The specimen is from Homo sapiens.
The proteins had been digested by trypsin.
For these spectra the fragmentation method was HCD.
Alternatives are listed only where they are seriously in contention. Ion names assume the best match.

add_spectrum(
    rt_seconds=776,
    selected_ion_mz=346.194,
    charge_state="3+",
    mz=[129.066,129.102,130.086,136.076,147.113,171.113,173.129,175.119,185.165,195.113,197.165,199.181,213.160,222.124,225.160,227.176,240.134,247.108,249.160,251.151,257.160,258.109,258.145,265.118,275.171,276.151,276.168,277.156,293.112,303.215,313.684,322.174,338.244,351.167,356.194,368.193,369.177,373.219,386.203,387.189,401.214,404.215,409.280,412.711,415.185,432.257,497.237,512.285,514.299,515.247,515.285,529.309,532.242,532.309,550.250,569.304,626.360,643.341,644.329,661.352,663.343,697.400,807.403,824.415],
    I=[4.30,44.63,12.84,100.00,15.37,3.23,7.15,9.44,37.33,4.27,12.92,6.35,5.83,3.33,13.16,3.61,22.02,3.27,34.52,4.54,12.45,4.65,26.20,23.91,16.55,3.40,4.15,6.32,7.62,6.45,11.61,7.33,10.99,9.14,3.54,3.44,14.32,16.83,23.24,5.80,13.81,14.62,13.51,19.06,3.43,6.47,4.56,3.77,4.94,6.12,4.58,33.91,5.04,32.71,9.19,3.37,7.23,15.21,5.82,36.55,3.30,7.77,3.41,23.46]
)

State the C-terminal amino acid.
Lysine [K].

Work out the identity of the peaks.
129.102 [y1-H2O], 130.086 [y1-NH3], 136.076 [imm Y], 147.113 [y1], 185.165 [a2], 213.160 [b2], 249.160 [internal LY-CO], 257.160 [y2-H2O], 258.109 [internal EQ], 258.145 [y2-NH3], 265.118 [internal YE-CO], 275.171 [y2], 277.156 [internal LY], 293.112 [internal YE], 322.174 [y5-H2O²⁺], 386.203 [y3-H2O], 387.189 [y3-NH3], 404.215 [y3], 412.711 [y6²⁺], 514.299 [y4-H2O], 515.247 [internal EKEQ], 515.285 [y4-NH3], 532.309 [y4], 550.250 [internal YEKE], 643.341 [y5-H2O], 644.329 [y5-NH3], 661.352 [y5], 824.415 [y6]

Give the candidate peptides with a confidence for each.
1. VLYEKEQK (very high)

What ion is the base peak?
What appears at m/z 136.076 is imm Y, namely the immonium ion of tyrosine.

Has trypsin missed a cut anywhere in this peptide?
n = 1; after K5.

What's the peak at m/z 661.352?
The peak at m/z 661.352 is the ion y5, which here means the last 5 residues (EKEQK), charge 1+.